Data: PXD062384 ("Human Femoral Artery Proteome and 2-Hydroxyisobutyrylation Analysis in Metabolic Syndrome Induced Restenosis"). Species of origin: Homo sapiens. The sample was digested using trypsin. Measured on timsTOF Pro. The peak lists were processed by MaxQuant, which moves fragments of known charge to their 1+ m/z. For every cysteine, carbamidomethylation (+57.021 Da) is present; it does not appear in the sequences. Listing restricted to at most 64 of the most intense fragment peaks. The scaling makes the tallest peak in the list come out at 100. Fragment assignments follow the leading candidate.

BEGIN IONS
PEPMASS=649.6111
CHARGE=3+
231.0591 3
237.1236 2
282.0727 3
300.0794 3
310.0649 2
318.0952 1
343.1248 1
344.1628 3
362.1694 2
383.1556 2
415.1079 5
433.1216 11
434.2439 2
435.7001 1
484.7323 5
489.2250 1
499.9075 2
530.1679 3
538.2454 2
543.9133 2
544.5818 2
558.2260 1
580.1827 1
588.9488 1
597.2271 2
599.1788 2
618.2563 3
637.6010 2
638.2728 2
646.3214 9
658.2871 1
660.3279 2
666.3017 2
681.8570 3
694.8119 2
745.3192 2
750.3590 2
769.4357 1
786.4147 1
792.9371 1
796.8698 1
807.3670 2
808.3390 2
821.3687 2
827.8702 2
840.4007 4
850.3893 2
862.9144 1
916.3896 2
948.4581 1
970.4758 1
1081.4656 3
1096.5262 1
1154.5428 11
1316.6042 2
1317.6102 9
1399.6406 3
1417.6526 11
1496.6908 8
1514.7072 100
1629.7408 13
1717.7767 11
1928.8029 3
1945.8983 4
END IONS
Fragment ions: 1514.7072 y13+; 1629.7408 y14+; 433.1216 b4+; 1417.6526 y12+; 646.3214 y5+; 1496.6908 y13-H2O+; 415.1079 b4-H2O+; 484.7323 y8++; 840.4007 y7+; 530.1679 b5+; 1399.6406 y12-H2O+; 344.1628 PTY-H2O internal; 231.0591 b2+; 300.0794 b3-H2O+; 916.3896 y16++; 434.2439 y3+; 1316.6042 y11+; 362.1694 PTY internal; 543.9133 y14+++; 1096.5262 y9+; 318.0952 b3+
Best candidate: N[Deamidated]DSDPTYGQQGHPN[Deamidated]TWK (secure)
Chemical formula: C83H115N23O32 | Backbone bonds with an ion: 11 of 16 | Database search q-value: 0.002 | Species: Homo sapiens | Neutral mass: 1945.811 Da